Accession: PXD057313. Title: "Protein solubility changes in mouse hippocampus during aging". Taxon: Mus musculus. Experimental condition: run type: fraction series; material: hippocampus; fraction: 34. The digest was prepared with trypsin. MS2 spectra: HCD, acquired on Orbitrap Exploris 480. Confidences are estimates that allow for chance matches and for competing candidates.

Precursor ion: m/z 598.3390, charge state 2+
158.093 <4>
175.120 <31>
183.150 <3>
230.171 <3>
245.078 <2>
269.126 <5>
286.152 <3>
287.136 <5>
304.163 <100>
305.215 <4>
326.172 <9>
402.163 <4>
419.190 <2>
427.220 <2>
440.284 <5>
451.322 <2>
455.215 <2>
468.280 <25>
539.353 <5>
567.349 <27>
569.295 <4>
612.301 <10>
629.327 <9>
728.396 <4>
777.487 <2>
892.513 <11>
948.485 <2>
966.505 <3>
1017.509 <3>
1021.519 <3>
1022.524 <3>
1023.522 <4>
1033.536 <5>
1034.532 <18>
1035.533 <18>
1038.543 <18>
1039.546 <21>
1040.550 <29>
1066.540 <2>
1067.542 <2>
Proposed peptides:
  [TMTpro]-YVPLDER - 0.99
Mods: a TMTpro tag on the N-terminus
Elemental formula: C48[13C]7H87N11[15N]2O16
Calculated mass: 1194.6569 Da
Source protein: Long-chain fatty acid transport protein 1 (Slc27a1, Q60714)
Protein positions: 628-634
Organism: Mus musculus
Residues the ladder does not order: P3-L4
What each peak is: y2 at 304.163 | y1 at 175.120 | b2 at 567.349 | b1 at 468.280 | b5 at 892.513 | y5-NH3 at 612.301 | y5 at 629.327 | internal PLD at 326.172 | a1 at 440.284 | a2 at 539.353 | y2-NH3 at 287.136 | y6 at 728.396 | y3-NH3 at 402.163 | y1-NH3 at 158.093 | intact tag at 305.215 | y2-H2O at 286.152 | internal DE at 245.078 | y3 at 419.190 | b4 at 777.487 | internal PLDE at 455.215